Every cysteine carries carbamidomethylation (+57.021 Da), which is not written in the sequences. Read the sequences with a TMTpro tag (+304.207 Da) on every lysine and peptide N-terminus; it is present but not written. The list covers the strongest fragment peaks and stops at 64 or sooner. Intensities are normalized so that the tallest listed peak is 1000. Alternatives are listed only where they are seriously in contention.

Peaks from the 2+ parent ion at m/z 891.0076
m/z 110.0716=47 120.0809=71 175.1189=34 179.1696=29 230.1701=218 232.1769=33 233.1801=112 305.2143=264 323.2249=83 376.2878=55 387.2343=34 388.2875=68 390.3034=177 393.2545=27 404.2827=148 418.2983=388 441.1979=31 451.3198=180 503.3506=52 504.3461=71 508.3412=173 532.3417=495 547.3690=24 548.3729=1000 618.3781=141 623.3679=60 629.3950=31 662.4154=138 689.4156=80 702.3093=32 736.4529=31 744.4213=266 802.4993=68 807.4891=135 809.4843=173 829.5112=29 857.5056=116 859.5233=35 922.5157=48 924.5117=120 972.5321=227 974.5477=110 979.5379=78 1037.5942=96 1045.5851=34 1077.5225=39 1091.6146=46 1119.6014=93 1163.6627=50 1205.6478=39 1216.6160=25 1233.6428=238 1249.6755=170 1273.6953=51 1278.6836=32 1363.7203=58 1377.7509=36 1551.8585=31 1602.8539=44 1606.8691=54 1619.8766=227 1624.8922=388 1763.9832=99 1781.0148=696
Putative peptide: LNPDIDFNPK 0.99
Calculated monoisotopic mass: 1780.0016 Da
Precursor mass error: -0.6 ppm
Bond coverage: 9 of 9
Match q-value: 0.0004
From protein: Myoferlin isoform X1 (MYOF, A0A9F2WFG4)
Measured neutral mass: 1780.001 Da
Residues the ladder does not order: none
Interpreted peaks:
m/z 110.0716=47(?) 120.0809=71(imm(F)) 175.1189=34(?) 179.1696=29(?) 230.1701=218(?) 232.1769=33(?) 233.1801=112(?) 305.2143=264(cleaved tag) 323.2249=83(?) 376.2878=55(?) 387.2343=34(?) 388.2875=68(?) 390.3034=177(a(1)) 393.2545=27(?) 404.2827=148(?) 418.2983=388(b(1)) 441.1979=31(int PDID) 451.3198=180(y(1)) 503.3506=52(?) 504.3461=71(a(2)) 508.3412=173(?) 532.3417=495(b(2)) 547.3690=24(?) 548.3729=1000(y(2)) 618.3781=141(?) 623.3679=60(?) 629.3950=31(b(3)) 662.4154=138(y(3)) 689.4156=80(?) 702.3093=32(int PDIDFN) 736.4529=31(?) 744.4213=266(b(4)) 802.4993=68(?) 807.4891=135(?) 809.4843=173(y(4)) 829.5112=29(a(5)) 857.5056=116(b(5)) 859.5233=35(?) 922.5157=48(?) 924.5117=120(y(5)) 972.5321=227(b(6)) 974.5477=110(?) 979.5379=78(?) 1037.5942=96(y(6)) 1045.5851=34(?) 1077.5225=39(?) 1091.6146=46(?) 1119.6014=93(b(7)) 1163.6627=50(?) 1205.6478=39(a(8)) 1216.6160=25(b(8)-NH3) 1233.6428=238(b(8)) 1249.6755=170(y(8)) 1273.6953=51(?) 1278.6836=32(?) 1363.7203=58(y(9)) 1377.7509=36(?) 1551.8585=31(?) 1602.8539=44(?) 1606.8691=54(?) 1619.8766=227(?) 1624.8922=388(?) 1763.9832=99(?) 1781.0148=696(prec)

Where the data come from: This one is from Python bivittatus. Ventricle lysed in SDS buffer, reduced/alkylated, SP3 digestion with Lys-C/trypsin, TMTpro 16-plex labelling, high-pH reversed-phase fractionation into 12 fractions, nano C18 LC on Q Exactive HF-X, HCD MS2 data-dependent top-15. Digestion: trypsin. Data acquired on Q Exactive HF-X. Peaks come from MaxQuant's processed lists, in which most multiply charged fragments are given as 1+.